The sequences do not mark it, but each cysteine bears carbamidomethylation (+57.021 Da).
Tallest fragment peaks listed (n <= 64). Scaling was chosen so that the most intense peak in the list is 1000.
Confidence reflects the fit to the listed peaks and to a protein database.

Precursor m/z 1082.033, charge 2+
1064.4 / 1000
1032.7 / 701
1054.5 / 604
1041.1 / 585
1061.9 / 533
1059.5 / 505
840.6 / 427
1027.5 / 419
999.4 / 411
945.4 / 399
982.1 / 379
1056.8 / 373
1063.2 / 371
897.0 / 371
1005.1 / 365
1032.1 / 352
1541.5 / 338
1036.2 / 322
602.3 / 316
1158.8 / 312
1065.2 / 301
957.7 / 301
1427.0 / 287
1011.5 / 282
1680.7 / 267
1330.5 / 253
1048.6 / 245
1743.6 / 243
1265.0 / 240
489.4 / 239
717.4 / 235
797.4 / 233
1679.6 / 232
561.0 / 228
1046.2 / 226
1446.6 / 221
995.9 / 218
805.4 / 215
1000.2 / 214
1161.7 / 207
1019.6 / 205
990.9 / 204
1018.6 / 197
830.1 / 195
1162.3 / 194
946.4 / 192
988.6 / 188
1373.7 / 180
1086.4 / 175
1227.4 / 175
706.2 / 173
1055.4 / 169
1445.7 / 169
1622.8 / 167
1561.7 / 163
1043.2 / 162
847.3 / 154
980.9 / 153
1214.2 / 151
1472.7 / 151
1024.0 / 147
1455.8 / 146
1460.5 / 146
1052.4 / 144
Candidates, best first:
- EAAVISM(ox)GTEVNDLDLSNIR	99%
PTMs: oxidation on M7 | Chemical formula: C89H151N25O35S | Intensity explained: 27% | Backbone bonds with an ion: 10 of 19 | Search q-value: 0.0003 | Measured neutral mass: 2162.051 Da | Order taken from the database: E1-A2, A3-V4, S6-M7, G8-E10, D13-L14, S17-R20
Fragment assignments: y4 = 489.4; y5 = 602.3; y6 = 717.4; y15++ = 840.6; y16++ = 897.0; y8 = 945.4; y8 isotope = 946.4; y18++ = 982.1; y9 = 1059.5; b11-H2O = 1086.4; y10 = 1158.8; y13 = 1445.7; b14 = 1446.6; b15 = 1561.7; y15 = 1679.6; y15 isotope = 1680.7; b17-H2O = 1743.6

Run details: Digestion protease: trypsin. Which fragmentation method? CID. Expect fragment mass errors of up to 0.5 m/z.